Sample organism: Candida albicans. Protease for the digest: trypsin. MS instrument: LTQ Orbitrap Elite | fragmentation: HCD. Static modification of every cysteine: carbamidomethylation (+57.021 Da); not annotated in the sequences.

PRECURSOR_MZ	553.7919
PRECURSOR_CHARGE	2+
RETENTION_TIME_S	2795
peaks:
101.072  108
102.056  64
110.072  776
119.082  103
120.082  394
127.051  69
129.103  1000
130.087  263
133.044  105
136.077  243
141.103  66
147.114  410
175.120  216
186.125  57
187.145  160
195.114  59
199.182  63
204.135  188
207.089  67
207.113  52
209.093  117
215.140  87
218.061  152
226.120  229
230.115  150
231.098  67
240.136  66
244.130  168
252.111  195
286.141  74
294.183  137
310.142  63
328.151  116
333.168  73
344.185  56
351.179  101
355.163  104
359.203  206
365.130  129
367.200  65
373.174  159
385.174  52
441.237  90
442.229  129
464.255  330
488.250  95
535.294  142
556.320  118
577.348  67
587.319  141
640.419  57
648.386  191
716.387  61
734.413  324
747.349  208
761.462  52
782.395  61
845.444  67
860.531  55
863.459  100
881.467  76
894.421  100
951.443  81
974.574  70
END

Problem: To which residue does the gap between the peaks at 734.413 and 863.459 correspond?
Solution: The peaks are 129.046 apart, matching glutamate (E) with residue mass 129.043.

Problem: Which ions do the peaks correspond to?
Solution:
- 147.114: y1+
- 294.183: y2+
- 734.413: y6+
- 863.459: y7+
- 244.130: b2+
- 373.174: b3+
- 286.141: b5++
- 129.103: y1-H2O+
- 130.087: y1-NH3+
- 845.444: y7-H2O+
- 226.120: b2-H2O+
- 355.163: b3-H2O+
- 310.142: EPT-H2O internal
- 328.151: EPT internal
- 344.185: TEI internal
- 441.237: PTEI internal
- 102.056: imm E
- 120.082: imm F

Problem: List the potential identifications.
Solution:
- DKEPTEIFK (prob. 99%)

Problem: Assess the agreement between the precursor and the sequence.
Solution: Calculated m/z 553.7900 implies an error of +3.3 ppm.

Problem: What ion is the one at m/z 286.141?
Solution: For m/z 286.141, the assignment is b5++: the first 5 residues (DKEPT), charge 2+.

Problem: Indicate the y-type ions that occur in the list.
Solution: y1, y2, y6 and y7.

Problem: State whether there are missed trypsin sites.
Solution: 1 altogether: after K2.